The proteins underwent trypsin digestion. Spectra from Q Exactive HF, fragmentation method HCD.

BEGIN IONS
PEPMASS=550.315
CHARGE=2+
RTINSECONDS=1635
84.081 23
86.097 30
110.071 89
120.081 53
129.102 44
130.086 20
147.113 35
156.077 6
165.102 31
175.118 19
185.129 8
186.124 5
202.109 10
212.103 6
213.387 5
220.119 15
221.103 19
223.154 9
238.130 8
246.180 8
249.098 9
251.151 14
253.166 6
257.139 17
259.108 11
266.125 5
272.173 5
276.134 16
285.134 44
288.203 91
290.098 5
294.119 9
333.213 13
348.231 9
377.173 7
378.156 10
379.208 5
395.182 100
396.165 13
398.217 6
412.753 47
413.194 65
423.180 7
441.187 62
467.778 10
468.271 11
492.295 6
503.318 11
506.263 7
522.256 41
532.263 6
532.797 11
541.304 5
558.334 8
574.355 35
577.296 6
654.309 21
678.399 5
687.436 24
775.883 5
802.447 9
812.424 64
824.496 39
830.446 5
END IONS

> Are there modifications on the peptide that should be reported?
Negative.

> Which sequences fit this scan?
FQHLAGISVK, 99%

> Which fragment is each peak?
147.11 → y1
246.18 → y2
333.21 → y3
503.32 → y5
574.36 → y6
687.44 → y7
824.50 → y8
412.75 → y8^2
276.13 → b2
413.19 → b3
129.10 → y1-H2O
130.09 → y1-NH3
467.78 → y9-H2O^2
468.27 → y9-NH3^2
259.11 → b2-NH3
395.18 → b3-H2O
396.17 → b3-NH3
185.13 → int. LA
223.15 → int. HL-CO
238.13 → int. QH-CO
251.15 → int. HL
266.13 → int. QH
379.21 → int. QHL
84.08 → K-NH3 immonium
86.10 → L/I immonium
110.07 → H immonium
120.08 → F immonium

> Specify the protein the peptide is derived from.
Outer membrane protein OmpA (SAMN05192545_3571, A0ABY0UYE1, Maribacter dokdonensis), residues 176 to 185; number of other genes with the same peptide: 3.

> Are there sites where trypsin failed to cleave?
The peptide contains none.

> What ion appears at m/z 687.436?
That's y7 at m/z 687.436, in other words the last 7 residues (LAGISVK), charge 1+.